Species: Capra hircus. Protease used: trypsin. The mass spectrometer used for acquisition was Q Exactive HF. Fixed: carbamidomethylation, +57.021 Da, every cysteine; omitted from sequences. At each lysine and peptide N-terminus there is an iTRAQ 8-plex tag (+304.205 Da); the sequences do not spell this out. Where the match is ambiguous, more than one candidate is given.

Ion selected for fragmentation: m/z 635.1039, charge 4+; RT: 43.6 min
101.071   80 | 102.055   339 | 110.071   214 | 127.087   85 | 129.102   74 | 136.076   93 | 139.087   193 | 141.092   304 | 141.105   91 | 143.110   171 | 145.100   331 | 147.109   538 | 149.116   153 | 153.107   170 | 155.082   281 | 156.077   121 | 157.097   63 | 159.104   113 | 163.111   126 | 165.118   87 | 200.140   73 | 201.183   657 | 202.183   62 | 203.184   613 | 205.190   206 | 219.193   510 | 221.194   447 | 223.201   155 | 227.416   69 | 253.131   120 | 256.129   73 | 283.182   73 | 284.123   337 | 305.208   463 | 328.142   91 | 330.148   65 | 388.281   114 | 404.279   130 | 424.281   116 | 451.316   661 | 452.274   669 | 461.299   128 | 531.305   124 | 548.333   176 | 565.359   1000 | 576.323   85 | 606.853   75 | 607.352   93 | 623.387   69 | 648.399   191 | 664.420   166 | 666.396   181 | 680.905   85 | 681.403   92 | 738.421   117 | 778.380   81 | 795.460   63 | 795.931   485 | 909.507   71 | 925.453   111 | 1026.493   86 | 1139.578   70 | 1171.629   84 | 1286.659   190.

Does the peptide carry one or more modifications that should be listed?
No, none to report.

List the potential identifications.
FLTFKDDDPGEVNK [0.99]

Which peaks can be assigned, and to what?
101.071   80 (unknown) | 102.055   339 (imm E) | 110.071   214 (unknown) | 127.087   85 (unknown) | 129.102   74 (unknown) | 136.076   93 (unknown) | 139.087   193 (unknown) | 141.092   304 (unknown) | 141.105   91 (unknown) | 143.110   171 (unknown) | 145.100   331 (unknown) | 147.109   538 (unknown) | 149.116   153 (unknown) | 153.107   170 (unknown) | 155.082   281 (unknown) | 156.077   121 (unknown) | 157.097   63 (unknown) | 159.104   113 (unknown) | 163.111   126 (unknown) | 165.118   87 (unknown) | 200.140   73 (unknown) | 201.183   657 (unknown) | 202.183   62 (unknown) | 203.184   613 (unknown) | 205.190   206 (unknown) | 219.193   510 (unknown) | 221.194   447 (unknown) | 223.201   155 (unknown) | 227.416   69 (unknown) | 253.131   120 (unknown) | 256.129   73 (unknown) | 283.182   73 (y2^2+) | 284.123   337 (internal PGE) | 305.208   463 (cleaved tag) | 328.142   91 (unknown) | 330.148   65 (unknown) | 388.281   114 (unknown) | 404.279   130 (unknown) | 424.281   116 (a1) | 451.316   661 (y1) | 452.274   669 (b1) | 461.299   128 (unknown) | 531.305   124 (unknown) | 548.333   176 (y2-NH3) | 565.359   1000 (b2) | 576.323   85 (unknown) | 606.853   75 (unknown) | 607.352   93 (unknown) | 623.387   69 (b5^2+) | 648.399   191 (b3-H2O) | 664.420   166 (y3) | 666.396   181 (b3) | 680.905   85 (b6^2+) | 681.403   92 (b6^2+ isotope) | 738.421   117 (b7^2+) | 778.380   81 (internal KDDD) | 795.460   63 (b4-H2O) | 795.931   485 (b8^2+) | 909.507   71 (unknown) | 925.453   111 (unknown) | 1026.493   86 (unknown) | 1139.578   70 (unknown) | 1171.629   84 (unknown) | 1286.659   190 (unknown).